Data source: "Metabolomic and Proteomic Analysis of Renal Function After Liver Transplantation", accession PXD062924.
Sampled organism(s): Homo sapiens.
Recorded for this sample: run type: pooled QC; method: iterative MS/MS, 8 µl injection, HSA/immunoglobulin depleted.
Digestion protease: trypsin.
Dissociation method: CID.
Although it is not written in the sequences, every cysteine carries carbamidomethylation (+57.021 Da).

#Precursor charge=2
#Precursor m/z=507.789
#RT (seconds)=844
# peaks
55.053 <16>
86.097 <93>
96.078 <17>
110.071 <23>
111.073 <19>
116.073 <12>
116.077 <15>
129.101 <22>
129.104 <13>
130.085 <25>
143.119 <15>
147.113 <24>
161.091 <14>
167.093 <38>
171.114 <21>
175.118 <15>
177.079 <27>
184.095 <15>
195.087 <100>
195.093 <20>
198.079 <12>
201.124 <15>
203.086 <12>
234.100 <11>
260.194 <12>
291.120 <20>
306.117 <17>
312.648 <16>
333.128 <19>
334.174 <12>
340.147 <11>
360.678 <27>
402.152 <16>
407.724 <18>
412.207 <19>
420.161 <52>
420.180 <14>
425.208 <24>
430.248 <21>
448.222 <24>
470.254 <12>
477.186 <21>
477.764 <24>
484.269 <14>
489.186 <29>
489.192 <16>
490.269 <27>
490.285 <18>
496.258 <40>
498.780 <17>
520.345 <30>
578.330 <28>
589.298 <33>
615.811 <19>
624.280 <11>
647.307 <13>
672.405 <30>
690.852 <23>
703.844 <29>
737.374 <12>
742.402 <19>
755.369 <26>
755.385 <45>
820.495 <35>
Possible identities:
1. GHNSVFLIK | strong, 95%
PTMs: none | Share of listed intensity explained: 39% | Protein's organism: Homo sapiens | Precursor neutral mass: 1013.563 Da | Termini: one end was not made by the enzyme | Order taken from the database: G1-H2, N3-V5, F6-L7
Fragment annotation:
86.097  imm. L/I
110.071  imm. H
129.101  y1-H2O
130.085  y1-NH3
147.113  y1
167.093  a2
177.079  b2-H2O
195.087  b2
260.194  y2
291.120  b3-H2O
312.648  b6-H2O++
334.174  int(SVF)
448.222  int(NSVF)
498.780  precursor-H2O++
520.345  y4
624.280  b6-H2O
737.374  b7-H2O
755.385  b7
820.495  y7